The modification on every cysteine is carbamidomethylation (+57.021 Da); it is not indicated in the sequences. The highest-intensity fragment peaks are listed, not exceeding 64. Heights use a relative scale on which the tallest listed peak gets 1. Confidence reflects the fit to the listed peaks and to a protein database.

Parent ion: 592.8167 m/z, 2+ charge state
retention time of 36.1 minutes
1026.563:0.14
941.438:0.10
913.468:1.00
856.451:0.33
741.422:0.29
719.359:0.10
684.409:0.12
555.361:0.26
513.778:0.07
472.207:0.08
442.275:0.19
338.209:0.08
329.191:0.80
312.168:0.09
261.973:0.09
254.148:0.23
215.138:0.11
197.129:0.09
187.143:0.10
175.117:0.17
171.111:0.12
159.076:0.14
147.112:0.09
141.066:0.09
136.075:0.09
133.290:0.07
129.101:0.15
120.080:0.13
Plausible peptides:
1. GTLGN[Deamidated]GELLPGR, near certain
Modified residues: deamidation on N5
Chemical formula: C50H85N15O18
Monoisotopic mass: 1183.6197 Da
Explained intensity: 82%
Bond coverage: 8 of 11
Protein match: Prion-like-(Q/N-rich)-domain-bearing protein (CELE_Y41G9A.5, B7CED6)
Position in protein: 193-204
Protein's organism: Caenorhabditis elegans
Observed mass: 1183.619 Da
Order taken from the database: G1-T2, G4-N5, P10-G11
Peak assignments:
913.468 → y9
329.191 → y3
856.451 → b9
741.422 → y7
555.361 → y5
254.148 → b3-H2O
442.275 → y4
175.117 → y1
159.076 → b2
1026.563 → y10
171.111 → LG internal
684.409 → y6
215.138 → TL internal
187.143 → TL-CO internal
197.129 → TL-H2O internal
141.066 → b2-H2O
312.168 → y3-NH3
513.778 → y10++

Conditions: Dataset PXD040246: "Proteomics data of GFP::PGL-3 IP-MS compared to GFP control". Species of origin: Caenorhabditis elegans. The sample: material: embryos; treatment: heat stress (26 °C); extract: GFP-Trap immunoprecipitation. Proteolytic enzyme: trypsin. The spectra come from Orbitrap Exploris 480, and fragmentation was by HCD.